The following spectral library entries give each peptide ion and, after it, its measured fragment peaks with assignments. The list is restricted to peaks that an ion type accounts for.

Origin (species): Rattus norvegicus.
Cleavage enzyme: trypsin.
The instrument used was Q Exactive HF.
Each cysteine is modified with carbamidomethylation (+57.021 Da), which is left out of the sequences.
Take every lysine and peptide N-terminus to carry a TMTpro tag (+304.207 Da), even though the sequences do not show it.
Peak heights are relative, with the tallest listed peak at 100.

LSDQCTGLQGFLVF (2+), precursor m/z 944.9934
120.081,15.1 F immonium
143.118,2.9 internal GL-CO
166.086,2.0 y1
171.113,2.9 internal GL
177.102,3.2 internal GF-CO
185.165,7.2 internal LV-CO
186.087,7.9 internal QG
205.097,4.3 internal GF
213.160,4.5 internal LV
233.165,2.5 internal FL-CO
242.150,4.2 internal LQ
261.160,3.0 internal FL
265.155,4.0 y2
299.171,4.4 internal GLQ
318.181,9.3 internal GFL
333.156,9.2 internal QGF
356.193,2.4 internal GLQG
390.303,2.0 a1
400.217,5.0 internal TGLQ
417.246,2.8 internal GFLV
418.298,10.6 b1
505.330,4.3 b2
620.357,16.9 b3
720.420,2.0 a4
748.416,27.1 b4
880.451,6.0 a5
890.434,1.9 b5-H2O
908.446,32.7 b5
991.483,4.4 b6-H2O
1009.494,20.6 b6
1048.505,49.1 b7-H2O
1066.516,73.9 b7
1151.605,10.1 a8
1179.599,42.2 b8
1289.647,3.4 b9-H2O
1307.658,9.4 b9
1364.679,100.0 b10
1511.746,4.3 b11
Confidence: confident, 99%